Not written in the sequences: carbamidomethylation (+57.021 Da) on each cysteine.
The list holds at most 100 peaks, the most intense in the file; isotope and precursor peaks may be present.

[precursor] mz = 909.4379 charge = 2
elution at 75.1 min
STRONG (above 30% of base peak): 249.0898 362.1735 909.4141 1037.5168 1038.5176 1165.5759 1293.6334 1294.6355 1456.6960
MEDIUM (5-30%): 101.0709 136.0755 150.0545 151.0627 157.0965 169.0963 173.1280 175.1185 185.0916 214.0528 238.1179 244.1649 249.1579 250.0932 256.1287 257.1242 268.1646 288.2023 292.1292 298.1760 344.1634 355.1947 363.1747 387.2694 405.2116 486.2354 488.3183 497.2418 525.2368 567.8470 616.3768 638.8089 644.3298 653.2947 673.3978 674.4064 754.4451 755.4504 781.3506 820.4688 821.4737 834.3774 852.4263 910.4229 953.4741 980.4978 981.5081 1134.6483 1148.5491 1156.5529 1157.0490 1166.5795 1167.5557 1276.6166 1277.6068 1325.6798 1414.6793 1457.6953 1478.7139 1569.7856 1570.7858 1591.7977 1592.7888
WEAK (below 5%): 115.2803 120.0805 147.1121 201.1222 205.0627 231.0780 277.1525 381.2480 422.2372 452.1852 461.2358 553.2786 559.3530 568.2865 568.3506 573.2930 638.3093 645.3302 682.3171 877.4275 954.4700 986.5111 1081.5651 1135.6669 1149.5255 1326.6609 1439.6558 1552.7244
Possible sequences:
  TM[Oxidation]LYQQGCFGGATVLR | 99%
Chemical formula: C78H124N22O24S2; Monoisotopic mass: 1816.8600 Da; Matched intensity: 69%; Bonds covered: 14 of 15; Measured neutral mass: 1816.861 Da; Order not fixed by the main ion series: T1-M2
Explained peaks: 249.0898 = b2 | 1037.5168 = y10 | 362.1735 = b3 | 1165.5759 = y11 | 1293.6334 = y12 | 1456.6960 = y13 | 1038.5176 = y10 isotope | 1294.6355 = y12 isotope | 673.3978 = y7 | 1166.5795 = y11 isotope | 175.1185 = y1 | 820.4688 = y8 | 1457.6953 = y13 isotope | 1569.7856 = y14 | 497.2418 = a4 | 980.4978 = y9 | 525.2368 = b4 | 288.2023 = y2 | 1276.6166 = y12-NH3 | 1570.7858 = y14 isotope | 488.3183 = y4 | 298.1760 = b3-CH4SO | 616.3768 = y6 | 1148.5491 = y11-NH3 | 136.0755 = imm Y | 185.0916 = b2-CH4SO | 653.2947 = b5 | 363.1747 = b3 isotope | 387.2694 = y3 | 292.1292 = int YQ | 250.0932 = b2 isotope | 344.1634 = b3-H2O | 781.3506 = b6 | 981.5081 = y9 isotope | 674.4064 = y7 isotope | 821.4737 = y8 isotope | 249.1579 = int LY-CO | 405.2116 = int LYQ | 101.0709 = imm Q | 638.8089 = y12-NH3++ | 257.1242 = int QQ | 173.1280 = int TV-CO | 638.3093 = y12-H2O++ | 559.3530 = y5 | 120.0805 = imm F | 201.1222 = int TV | 277.1525 = int LY | 461.2358 = b4-CH4SO | 231.0780 = b2-H2O

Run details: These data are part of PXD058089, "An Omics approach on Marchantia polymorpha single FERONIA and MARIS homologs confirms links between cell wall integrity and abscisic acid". This one is from Marchantia polymorpha. Sample details: run type: fraction series; material: thallus with rhizoids; pooled conditions: Tak-1, Tak-2, Mpfer-1, Mpmri-1; extract: strong cation exchange fractionation; fraction: SCX fraction 6. Proteolysis was carried out with trypsin. Measured on Q Exactive Plus (HCD).